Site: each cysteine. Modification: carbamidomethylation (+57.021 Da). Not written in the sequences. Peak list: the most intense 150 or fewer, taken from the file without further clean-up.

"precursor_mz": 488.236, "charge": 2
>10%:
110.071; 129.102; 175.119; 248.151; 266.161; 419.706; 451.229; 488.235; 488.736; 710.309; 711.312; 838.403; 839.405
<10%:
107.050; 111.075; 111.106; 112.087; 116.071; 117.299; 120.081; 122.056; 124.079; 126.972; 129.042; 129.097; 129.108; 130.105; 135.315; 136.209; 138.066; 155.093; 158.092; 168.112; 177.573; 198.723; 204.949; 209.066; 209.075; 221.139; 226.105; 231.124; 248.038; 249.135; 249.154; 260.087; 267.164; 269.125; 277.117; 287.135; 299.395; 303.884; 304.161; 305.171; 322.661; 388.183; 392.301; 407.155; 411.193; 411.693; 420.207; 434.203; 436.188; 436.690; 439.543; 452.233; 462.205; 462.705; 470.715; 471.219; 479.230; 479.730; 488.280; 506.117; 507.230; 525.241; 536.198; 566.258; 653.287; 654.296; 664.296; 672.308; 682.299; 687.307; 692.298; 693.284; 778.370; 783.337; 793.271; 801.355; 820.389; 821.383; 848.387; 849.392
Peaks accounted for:
| m/z | ion |
|---|---|
| 710.309 | y6 |
| 110.071 | H immonium |
| 488.235 | parent++ |
| 838.403 | y7 |
| 711.312 | y6 13C |
| 488.736 | parent++ 13C |
| 451.229 | y3 |
| 266.161 | b2 |
| 839.405 | y7 13C |
| 175.119 | y1 |
| 419.706 | y7++ |
| 248.151 | b2-H2O |
| 479.230 | parent-H2O++ |
| 653.287 | y5 |
| 411.193 | y7-NH3++ |
| 525.241 | b5 |
| 693.284 | y6-NH3 |
| 420.207 | y7++ 13C |
| 692.298 | y6-H2O |
| 452.233 | y3 13C |
| 111.075 | H immonium 13C |
| 821.383 | y7-NH3 |
| 801.355 | b7 |
| 479.730 | parent-H2O++ 13C |
| 820.389 | y7-H2O |
| 566.258 | y4 |
| 411.693 | y7-NH3++ 13C |
| 158.092 | y1-NH3 |
| 305.171 | b3-H2O |
| 267.164 | b2 13C |
| 249.135 | b2-NH3 |
| 654.296 | y5 13C |
| 388.183 | KGSD internal |
| 672.308 | b6 |
| 112.087 | R-NH3 immonium |
| 120.081 | F immonium |
| 287.135 | y2-NH3 |
| 434.203 | y3-NH3 |
| 249.154 | b2-H2O 13C |
| 507.230 | b5-H2O |
| 407.155 | GSDF internal |
| 304.161 | y2 |
| 277.117 | FE internal |
| 260.087 | GSD internal |
| 783.337 | b7-H2O |
Putative peptide: HKGSDFER - 99%
Elemental formula: C41H62N14O14; Calculated mass: 974.4570 Da; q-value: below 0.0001; Organism: Homo sapiens; Order not shown by the fragments: none

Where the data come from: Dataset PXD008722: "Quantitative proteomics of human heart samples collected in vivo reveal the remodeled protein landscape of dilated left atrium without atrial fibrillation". The analysed material came from Homo sapiens. Experimental condition: material: right atrium biopsy; clinical group: mitral valve regurgitation; fraction: 5. Digestion: trypsin. Spectra were acquired by HCD fragmentation; the instrument was Q Exactive.